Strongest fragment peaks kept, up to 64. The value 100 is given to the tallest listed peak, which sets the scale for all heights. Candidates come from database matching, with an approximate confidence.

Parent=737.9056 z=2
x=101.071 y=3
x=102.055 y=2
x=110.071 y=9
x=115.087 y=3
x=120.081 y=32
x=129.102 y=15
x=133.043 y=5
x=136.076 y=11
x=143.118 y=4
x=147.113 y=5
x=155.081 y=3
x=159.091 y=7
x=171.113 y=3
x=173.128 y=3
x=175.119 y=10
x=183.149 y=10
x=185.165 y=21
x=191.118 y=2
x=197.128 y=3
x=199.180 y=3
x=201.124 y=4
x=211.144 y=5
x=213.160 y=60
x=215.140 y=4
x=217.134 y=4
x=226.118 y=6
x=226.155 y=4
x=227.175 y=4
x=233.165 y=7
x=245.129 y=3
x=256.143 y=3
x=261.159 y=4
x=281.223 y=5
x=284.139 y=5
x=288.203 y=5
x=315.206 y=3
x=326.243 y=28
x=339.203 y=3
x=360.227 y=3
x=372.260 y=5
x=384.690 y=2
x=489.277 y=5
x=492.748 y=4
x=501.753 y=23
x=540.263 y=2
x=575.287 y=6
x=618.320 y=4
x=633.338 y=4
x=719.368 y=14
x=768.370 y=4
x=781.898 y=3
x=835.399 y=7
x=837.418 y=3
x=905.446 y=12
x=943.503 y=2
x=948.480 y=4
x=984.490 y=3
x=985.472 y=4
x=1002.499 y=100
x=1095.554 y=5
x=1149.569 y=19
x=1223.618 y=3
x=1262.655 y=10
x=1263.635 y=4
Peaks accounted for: y1 +R 175.119, y4 +QSV 489.277, y5 +E 618.320, y6 +T 719.368, y7 +W 905.446, y8 +P 1002.499, y8(2+) 501.753, y9 +F 1149.569, y9(2+) 575.287, y10 +L 1262.655, b2 +VL 213.160, b3 +L 326.243, y8-18 984.490, y8-17 985.472, y8-18(2+) 492.748, a2 185.165, internal LL-28 199.180, internal FP-28 217.134, internal LL 227.175, internal LF-28 233.165, internal FP 245.129, internal PW-28 256.143, internal LF 261.159, internal PW 284.139, imm. Q 101.071, imm. E 102.055, imm. F 120.081, imm. W 159.091
Top hit: VLLFPWTEQSVR (0.99)
Modifications: none | Formula: C70H107N17O18 | Monoisotopic mass: 1473.7980 Da | Share of listed intensity explained: 71% | Backbone bonds with an ion: 8 of 11 | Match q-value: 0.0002 | Protein match: L-threonine aldolase (Tha1, Q6XPS7) | Residues: 361-372 | Protein's organism: Mus musculus | Residues the ladder does not order: V1-L2, Q9-V11

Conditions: Sample from Mus musculus. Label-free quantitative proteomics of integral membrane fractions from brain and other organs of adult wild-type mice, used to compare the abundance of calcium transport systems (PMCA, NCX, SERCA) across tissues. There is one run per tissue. Proteins were cut into peptides with trypsin.